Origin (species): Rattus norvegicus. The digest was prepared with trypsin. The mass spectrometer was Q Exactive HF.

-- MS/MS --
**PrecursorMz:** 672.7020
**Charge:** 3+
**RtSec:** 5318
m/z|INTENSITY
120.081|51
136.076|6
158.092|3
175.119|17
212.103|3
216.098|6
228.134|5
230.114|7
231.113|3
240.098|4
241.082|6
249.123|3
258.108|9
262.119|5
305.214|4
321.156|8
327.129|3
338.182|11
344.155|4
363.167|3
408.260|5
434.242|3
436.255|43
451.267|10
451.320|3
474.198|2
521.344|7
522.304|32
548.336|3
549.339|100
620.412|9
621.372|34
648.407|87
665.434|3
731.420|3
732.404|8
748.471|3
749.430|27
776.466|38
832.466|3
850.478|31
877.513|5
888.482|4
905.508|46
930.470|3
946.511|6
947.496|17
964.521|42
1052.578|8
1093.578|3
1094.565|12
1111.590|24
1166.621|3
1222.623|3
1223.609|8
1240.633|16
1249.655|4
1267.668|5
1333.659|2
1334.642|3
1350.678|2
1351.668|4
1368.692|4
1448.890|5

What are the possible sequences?
#1 [TMTpro]-MLVQEFNTQVALYR | confident

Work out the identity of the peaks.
{"b2": 549.339, "b3": 648.407, "imm F": 120.081, "b5": 905.508, "b1": 436.255, "y8": 964.521, "b4": 776.466, "y5": 621.372, "y4": 522.304, "y7": 850.478, "y6": 749.430, "y9": 1111.590, "y8-NH3": 947.496, "y1": 175.119, "y10": 1240.633, "y9-NH3": 1094.565, "y2": 338.182, "y3": 451.267, "internal QE": 258.108, "a3": 620.412, "b6": 1052.578, "y6-NH3": 732.404, "y10-NH3": 1223.609, "y2-NH3": 321.156, "internal TQ": 230.114, "a2": 521.344, "imm Y": 136.076, "y8-H2O": 946.511, "internal NT": 216.098, "a5": 877.513, "internal VQ": 228.134, "a1": 408.260, "b8": 1267.668, "internal FN": 262.119, "b5-NH3": 888.482, "y11": 1368.692, "y11-NH3": 1351.668, "whole tag": 305.214, "b8-H2O": 1249.655, "internal QE-H2O": 240.098, "internal NTQ": 344.155, "y3-NH3": 434.242, "b7": 1166.621, "y9-H2O": 1093.578, "y1-NH3": 158.092, "y7-H2O": 832.466, "internal TQ-H2O": 212.103, "internal FNT": 363.167, "a4": 748.471, "y10-H2O": 1222.623, "y11-H2O": 1350.678}

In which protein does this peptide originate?
Regulator of G-protein signaling 7-binding protein (Rgs7bp, Q5FVH8), residues 55 to 68.

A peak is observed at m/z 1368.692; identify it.
Identity of m/z 1368.692: y11 - the last 11 residues (QEFNTQVALYR), charge 1+.